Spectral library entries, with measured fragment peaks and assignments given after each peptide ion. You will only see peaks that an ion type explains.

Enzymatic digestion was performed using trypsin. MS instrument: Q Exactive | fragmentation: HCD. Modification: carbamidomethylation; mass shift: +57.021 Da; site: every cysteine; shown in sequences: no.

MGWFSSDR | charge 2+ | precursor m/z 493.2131
854.365 : 24 "y7"
797.355 : 10 "y6"
611.277 : 62 "y5"
464.209 : 39 "y4"
377.176 : 11 "y3"
375.149 : 13 "b3"
360.150 : 5 "y3-17"
244.108 : 14 "internal-GW"
216.112 : 9 "internal-GW-28"
189.069 : 9 "b2"
175.119 : 43 "y1"
161.074 : 5 "a2"
159.092 : 100 "imm(W)"
158.092 : 5 "y1-17"
120.081 : 28 "imm(F)"
104.053 : 65 "imm(M)"
Estimated confidence: 99%

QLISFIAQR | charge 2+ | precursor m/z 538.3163
834.482 : 46 "y7"
816.468 : 3 "y7-18"
721.398 : 63 "y6"
704.374 : 3 "y6-17"
703.386 : 3 "y6-18"
634.366 : 20 "y5"
529.310 : 3 "prec-18^2"
487.299 : 21 "y4"
425.236 : 6 "b4-17"
374.215 : 17 "y3"
357.188 : 8 "y3-17"
355.233 : 5 "b3"
348.191 : 5 "internal-ISF"
338.207 : 5 "b3-17"
337.224 : 3 "b3-18"
330.183 : 2 "internal-ISF-18"
303.179 : 2 "y2"
286.149 : 7 "y2-17"
242.150 : 13 "b2"
235.108 : 5 "internal-SF"
225.123 : 5 "b2-17"
224.139 : 26 "b2-18"
214.155 : 32 "a2"
207.113 : 7 "internal-SF-28"
201.123 : 5 "internal-IS"
200.103 : 3 "internal-AQ"
183.113 : 6 "internal-IS-18"
175.119 : 20 "y1"
173.128 : 6 "internal-IS-28"
158.093 : 4 "y1-17"
120.081 : 16 "imm(F)"
101.072 : 9 "a1"
86.097 : 100 "imm(L/I)"
84.045 : 15 "imm(Q-17)"
Estimated confidence: 99%

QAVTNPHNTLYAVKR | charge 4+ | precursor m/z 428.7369
964.559 : 22 "y8"
850.516 : 12 "y7"
749.464 : 10 "y6"
636.383 : 60 "y5"
599.838 : 19 "y10^2"
551.312 : 25 "y9^2"
496.247 : 11 "b5-18"
473.321 : 58 "y4"
473.232 : 29 "b9-18^2"
450.211 : 11 "internal-TNPH"
422.705 : 20 "b8-18^2"
402.282 : 35 "y3"
400.229 : 9 "y10^3"
367.879 : 8 "y9^3"
365.686 : 8 "b7-18^2"
318.696 : 10 "y5^2"
303.214 : 19 "y2"
286.188 : 7 "y2-17"
252.109 : 7 "internal-HN"
235.120 : 22 "internal-PH"
216.098 : 16 "internal-TN"
183.076 : 10 "b2-17"
182.092 : 13 "b2-18"
175.119 : 50 "y1"
172.109 : 7 "a2"
136.076 : 100 "imm(Y)"
Estimated confidence: 99%

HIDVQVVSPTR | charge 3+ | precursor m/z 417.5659
692.371 : 17 "b6"
664.375 : 6 "a6"
658.386 : 20 "y6"
593.303 : 58 "b5"
565.308 : 6 "a5"
559.319 : 61 "y5"
541.312 : 6 "y5-18"
465.245 : 43 "b4"
460.250 : 100 "y4"
443.224 : 8 "y4-17"
437.249 : 10 "a4"
373.218 : 36 "y3"
366.176 : 34 "b3"
356.191 : 21 "y3-17"
348.167 : 16 "b3-18"
276.166 : 6 "y2"
251.150 : 37 "b2"
223.155 : 30 "a2"
199.108 : 6 "internal-PT"
187.112 : 13 "y3^2"
185.092 : 5 "internal-SP"
175.119 : 65 "y1"
158.092 : 6 "y1-17"
157.097 : 8 "internal-SP-28"
112.087 : 6 "imm(R-17)"
110.071 : 43 "imm(H)"
101.071 : 23 "imm(Q)"
Estimated confidence: 99%

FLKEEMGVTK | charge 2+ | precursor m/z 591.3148
921.472 : 17 "y8"
793.369 : 26 "y7"
775.360 : 7 "y7-18"
664.328 : 7 "y6"
535.293 : 5 "y5"
518.226 : 5 "internal-KEEM"
461.239 : 6 "y8^2"
452.724 : 5 "y8-17^2"
404.250 : 7 "y4"
261.159 : 5 "b2"
248.160 : 27 "y2"
242.185 : 7 "internal-LK"
233.165 : 30 "a2"
230.149 : 9 "y2-18"
147.113 : 21 "y1"
130.086 : 12 "y1-17"
129.102 : 100 "y1-18"
120.081 : 55 "imm(F)"
102.055 : 4 "imm(E)"
101.107 : 6 "imm(K)"
86.097 : 48 "imm(L/I)"
84.081 : 65 "imm(K-17)"
84.045 : 13 "imm(E-18)"
Estimated confidence: 99%